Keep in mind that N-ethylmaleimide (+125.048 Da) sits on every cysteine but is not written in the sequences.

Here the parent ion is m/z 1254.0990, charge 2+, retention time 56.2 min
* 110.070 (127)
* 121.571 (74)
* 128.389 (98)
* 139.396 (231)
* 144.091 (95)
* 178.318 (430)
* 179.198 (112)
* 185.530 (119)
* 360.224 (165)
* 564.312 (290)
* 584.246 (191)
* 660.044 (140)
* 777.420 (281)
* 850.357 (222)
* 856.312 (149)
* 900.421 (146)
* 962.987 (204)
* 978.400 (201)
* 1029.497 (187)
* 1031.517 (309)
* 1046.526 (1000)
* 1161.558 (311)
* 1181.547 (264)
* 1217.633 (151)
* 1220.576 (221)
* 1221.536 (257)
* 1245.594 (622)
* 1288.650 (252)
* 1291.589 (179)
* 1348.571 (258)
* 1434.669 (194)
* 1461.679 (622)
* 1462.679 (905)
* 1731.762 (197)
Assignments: 360.224 = y3 +NVK | 564.312 = y5 +GF | 777.420 = y7 +NV | 1046.526 = y10 +PGD | 584.246 = b5 | 850.357 = b7 +HE | 978.400 = b8 +Q | 1291.589 = b11 +LEA | 1348.571 = b12 +G | 1461.679 = b13 +L | 1029.497 = y10-NH3 | 1245.594 = parent-NH3 2+ | 110.070 = imm(H) | 1462.679 = b13 isotope
Proposed peptides: {"SVEMHHEQLEAGLPGDNVGFNVK": 0.90}
Modifications: none | Theoretical neutral mass: 2506.1911 Da | Precursor mass error: -3.0 ppm | Bonds covered: 9 of 22 | Precursor neutral mass: 2506.183 Da | Order not fixed by the main ion series: S1-H5, H6-E7, L9-A11, P14-D16, N17-V18, G19-F20, N21-K23

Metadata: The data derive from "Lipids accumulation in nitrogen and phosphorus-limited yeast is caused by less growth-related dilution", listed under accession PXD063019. Species listed for the study: Yarrowia lipolytica and Rhodotorula toruloides. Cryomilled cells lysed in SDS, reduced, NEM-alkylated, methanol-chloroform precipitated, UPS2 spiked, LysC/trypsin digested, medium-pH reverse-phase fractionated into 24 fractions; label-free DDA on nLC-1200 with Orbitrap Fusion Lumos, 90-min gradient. Conditions of this sample: strain: IFO0880; material: cells; method: label-free data-dependent acquisition, Orbitrap Fusion Lumos. Enzyme: trypsin. Tandem mass spectra were obtained by HCD.